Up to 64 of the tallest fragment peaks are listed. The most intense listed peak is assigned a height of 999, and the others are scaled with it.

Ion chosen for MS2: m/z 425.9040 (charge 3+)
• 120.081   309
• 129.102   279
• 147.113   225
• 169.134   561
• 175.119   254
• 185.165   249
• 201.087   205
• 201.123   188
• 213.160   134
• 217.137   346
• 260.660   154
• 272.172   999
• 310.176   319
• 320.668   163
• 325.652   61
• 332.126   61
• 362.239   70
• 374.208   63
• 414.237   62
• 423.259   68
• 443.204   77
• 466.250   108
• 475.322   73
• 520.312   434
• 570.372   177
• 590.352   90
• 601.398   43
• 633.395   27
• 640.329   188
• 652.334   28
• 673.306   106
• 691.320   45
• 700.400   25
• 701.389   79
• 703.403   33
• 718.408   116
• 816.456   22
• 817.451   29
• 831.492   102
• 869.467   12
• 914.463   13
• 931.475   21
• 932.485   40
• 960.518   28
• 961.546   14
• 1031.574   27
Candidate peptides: {"LMAEIQDLKSK": "very strong"}
Mods: none; Chemical formula: C55H98N14O18S; Monoisotopic mass: 1274.6904 Da; Share of listed intensity explained: 21%; Bonds covered: 7 of 10; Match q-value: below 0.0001; Protein's organism: Mus musculus
Fragment ions:
• 120.081   309 <n/a>
• 129.102   279 <y1-H2O>
• 147.113   225 <y1>
• 169.134   561 <n/a>
• 175.119   254 <n/a>
• 185.165   249 <n/a>
• 201.087   205 <n/a>
• 201.123   188 <n/a>
• 213.160   134 <n/a>
• 217.137   346 <a2>
• 260.660   154 <n/a>
• 272.172   999 <n/a>
• 310.176   319 <n/a>
• 320.668   163 <n/a>
• 325.652   61 <n/a>
• 332.126   61 <n/a>
• 362.239   70 <y3>
• 374.208   63 <n/a>
• 414.237   62 <n/a>
• 423.259   68 <n/a>
• 443.204   77 <n/a>
• 466.250   108 <n/a>
• 475.322   73 <y4>
• 520.312   434 <n/a>
• 570.372   177 <n/a>
• 590.352   90 <y5>
• 601.398   43 <n/a>
• 633.395   27 <n/a>
• 640.329   188 <n/a>
• 652.334   28 <n/a>
• 673.306   106 <n/a>
• 691.320   45 <n/a>
• 700.400   25 <y6-H2O>
• 701.389   79 <y6-NH3>
• 703.403   33 <n/a>
• 718.408   116 <y6>
• 816.456   22 <n/a>
• 817.451   29 <n/a>
• 831.492   102 <y7>
• 869.467   12 <n/a>
• 914.463   13 <b8>
• 931.475   21 <n/a>
• 932.485   40 <n/a>
• 960.518   28 <n/a>
• 961.546   14 <n/a>
• 1031.574   27 <y9>

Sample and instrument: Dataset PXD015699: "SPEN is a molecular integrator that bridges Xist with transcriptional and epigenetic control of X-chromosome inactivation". The origin of the sample is Mus musculus. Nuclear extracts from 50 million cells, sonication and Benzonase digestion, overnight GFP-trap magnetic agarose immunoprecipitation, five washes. Recorded for this sample: material: nuclear extract; extract: GFP-trap immunoprecipitate. Peptides were produced with trypsin as the protease. The measurements used Q Exactive HF-X as the mass spectrometer and HCD for fragmentation.